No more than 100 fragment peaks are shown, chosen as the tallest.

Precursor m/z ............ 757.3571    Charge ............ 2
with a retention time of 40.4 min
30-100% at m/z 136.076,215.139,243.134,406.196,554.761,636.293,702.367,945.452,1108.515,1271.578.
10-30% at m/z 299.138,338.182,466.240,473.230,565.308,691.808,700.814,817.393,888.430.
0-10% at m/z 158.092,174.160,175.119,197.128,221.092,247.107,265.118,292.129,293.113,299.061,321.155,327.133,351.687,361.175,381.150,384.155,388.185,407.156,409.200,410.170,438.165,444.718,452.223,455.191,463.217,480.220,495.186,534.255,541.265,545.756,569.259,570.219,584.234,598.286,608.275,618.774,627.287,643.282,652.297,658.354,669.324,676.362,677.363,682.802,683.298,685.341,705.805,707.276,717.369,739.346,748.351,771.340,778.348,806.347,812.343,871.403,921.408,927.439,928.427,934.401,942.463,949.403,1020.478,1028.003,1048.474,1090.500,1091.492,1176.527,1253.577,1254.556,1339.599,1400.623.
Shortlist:
1) LEYYGADHVQYR 99%
Modifications: none
Calculated monoisotopic mass: 1512.6997 Da
Error: -0.1 ppm
Matched intensity: 93%
Bond coverage: 11 of 11
Observed mass: 1512.700 Da
Matched peaks: {"136.076": "immonium Y", "158.092": "y1-NH3", "175.119": "y1", "215.139": "a2", "221.092": "int(YG)", "243.134": "b2", "265.118": "int(EY-CO)", "292.129": "int(QY)", "293.113": "int(EY)", "299.138": "int(YY-CO)", "321.155": "y2-NH3", "327.133": "int(YY)", "338.182": "y2", "381.150": "int(GADH)", "384.155": "int(YYG)", "388.185": "b3-H2O", "406.196": "b3", "407.156": "int(YGAD)", "409.200": "y6(2+)", "444.718": "y7(2+)", "455.191": "int(YYGA)", "466.240": "y3", "473.230": "y8(2+)", "480.220": "int(DHVQ)", "541.265": "a4", "545.756": "y9-H2O(2+)", "554.761": "y9(2+)", "565.308": "y4", "569.259": "b4", "608.275": "b5-H2O", "627.287": "y10-H2O(2+)", "636.293": "y10(2+)", "685.341": "y5-NH3", "691.808": "y11-H2O(2+)", "700.814": "y11(2+)", "702.367": "y5", "748.351": "prec-H2O(2+)", "812.343": "b7", "817.393": "y6", "871.403": "y7-NH3", "888.430": "y7", "921.408": "a8", "927.439": "y8-H2O", "928.427": "y8-NH3", "945.452": "y8", "949.403": "b8", "1020.478": "a9", "1048.474": "b9", "1090.500": "y9-H2O", "1091.492": "y9-NH3", "1108.515": "y9", "1176.527": "b10", "1253.577": "y10-H2O", "1254.556": "y10-NH3", "1271.578": "y10", "1339.599": "b11", "1400.623": "y11"}

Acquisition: Cleavage enzyme: trypsin. The measurements were made on Q Exactive HF.